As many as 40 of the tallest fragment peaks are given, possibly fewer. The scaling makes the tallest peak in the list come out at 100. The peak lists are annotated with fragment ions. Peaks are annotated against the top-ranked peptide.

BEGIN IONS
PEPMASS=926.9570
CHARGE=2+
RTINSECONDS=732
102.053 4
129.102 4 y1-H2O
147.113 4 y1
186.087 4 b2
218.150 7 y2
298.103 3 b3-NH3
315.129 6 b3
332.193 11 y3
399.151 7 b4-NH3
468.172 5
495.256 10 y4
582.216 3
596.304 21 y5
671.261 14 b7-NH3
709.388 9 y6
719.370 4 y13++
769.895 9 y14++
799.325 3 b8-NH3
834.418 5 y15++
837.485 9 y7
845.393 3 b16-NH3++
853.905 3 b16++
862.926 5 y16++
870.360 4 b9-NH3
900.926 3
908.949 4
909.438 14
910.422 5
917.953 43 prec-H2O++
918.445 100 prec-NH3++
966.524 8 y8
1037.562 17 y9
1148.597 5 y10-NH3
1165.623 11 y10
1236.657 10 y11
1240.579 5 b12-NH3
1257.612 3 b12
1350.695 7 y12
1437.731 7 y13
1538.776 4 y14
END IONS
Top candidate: QGETSNAQAEKITYNAK (prob. 99%)
Calculated monoisotopic mass: 1851.8963 Da; Precursor mass error: +1.7 ppm; Matched intensity: 91%; Backbone bonds with an ion: 16 of 16; Source protein: Organic solvent tolerance-like N-terminal domain-containing protein (Amuc_0678, B2UPY0); Position in protein: 238-254; Taxon: Akkermansia muciniphila; Measured neutral mass: 1851.899 Da; Stretches of unproven order: none

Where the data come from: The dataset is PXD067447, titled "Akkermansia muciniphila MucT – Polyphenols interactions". Source organism: Akkermansia muciniphila ATCC BAA-835. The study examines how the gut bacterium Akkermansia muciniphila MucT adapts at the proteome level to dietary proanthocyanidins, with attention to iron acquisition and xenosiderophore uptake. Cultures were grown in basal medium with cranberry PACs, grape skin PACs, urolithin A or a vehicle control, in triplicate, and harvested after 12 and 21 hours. Recorded for this sample: strain: MucT (ATCC BAA-835); material: cells; medium: basal medium; treatment: vehicle control; time: 21 h. Digestion of the proteins employed trypsin. The peptide ions were fragmented by HCD; the mass spectrometer was Orbitrap Exploris 480.